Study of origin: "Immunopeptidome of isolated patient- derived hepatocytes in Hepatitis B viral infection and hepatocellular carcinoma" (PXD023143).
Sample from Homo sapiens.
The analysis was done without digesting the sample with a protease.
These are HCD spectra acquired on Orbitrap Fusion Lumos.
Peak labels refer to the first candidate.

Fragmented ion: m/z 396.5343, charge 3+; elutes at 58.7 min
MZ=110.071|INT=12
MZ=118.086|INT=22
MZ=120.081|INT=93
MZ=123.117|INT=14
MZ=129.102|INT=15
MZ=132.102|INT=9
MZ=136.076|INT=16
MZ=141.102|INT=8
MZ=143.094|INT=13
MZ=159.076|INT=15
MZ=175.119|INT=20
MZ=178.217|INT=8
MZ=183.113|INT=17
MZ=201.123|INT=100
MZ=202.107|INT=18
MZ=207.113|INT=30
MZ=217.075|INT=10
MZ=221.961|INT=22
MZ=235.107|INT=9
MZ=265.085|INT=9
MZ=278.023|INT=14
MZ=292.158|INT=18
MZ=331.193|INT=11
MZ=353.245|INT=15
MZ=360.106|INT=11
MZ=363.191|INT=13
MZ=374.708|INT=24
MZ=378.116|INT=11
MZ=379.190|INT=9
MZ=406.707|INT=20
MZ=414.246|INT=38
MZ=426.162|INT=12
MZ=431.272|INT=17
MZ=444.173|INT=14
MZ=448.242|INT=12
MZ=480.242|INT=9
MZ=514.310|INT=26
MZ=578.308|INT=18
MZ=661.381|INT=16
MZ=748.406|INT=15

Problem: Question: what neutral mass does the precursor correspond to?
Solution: That works out to 1186.581 Da: (m/z − 1.00728) × 3.

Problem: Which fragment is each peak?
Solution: y1 +R = 175.119; y3 +QK = 431.272; y4 +M(ox) = 578.308; y5(2+) +F = 363.191; y6(2+) +S = 406.707; y7(2+) +F = 480.242; y3-NH3 = 414.246; y4-CH4SO = 514.310; y5-CH4SO = 661.381; y5-CH4SO(2+) = 331.193; y6-CH4SO = 748.406; y6-CH4SO(2+) = 374.708; y7-CH4SO(2+) = 448.242; a2 = 201.123; internal FS-CO = 207.113; internal FS = 235.107; imm F = 120.081

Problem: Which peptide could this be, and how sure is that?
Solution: DLFSFM(ox)QKR - firm

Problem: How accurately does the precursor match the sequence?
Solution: Taking 396.5341 as the calculated m/z, the error equals +0.5 ppm.